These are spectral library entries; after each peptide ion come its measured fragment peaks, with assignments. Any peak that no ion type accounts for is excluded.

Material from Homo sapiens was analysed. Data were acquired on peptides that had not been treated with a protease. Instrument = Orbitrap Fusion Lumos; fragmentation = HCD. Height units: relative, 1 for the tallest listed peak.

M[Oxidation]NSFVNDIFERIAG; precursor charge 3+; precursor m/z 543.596
120.081|0.243 "imm F"
262.085|0.134 "b2"
349.118|0.036 "b3"
416.262|0.133 "y4"
433.219|0.040 "int. FER"
478.175|0.063 "b4-H2O"
496.186|0.113 "b4"
545.303|0.235 "y5"
595.255|0.064 "b5"
692.372|1.000 "y6"
807.297|0.044 "b7-NH3"
824.325|0.215 "b7"
920.480|0.042 "y8"
Certainty: 0.99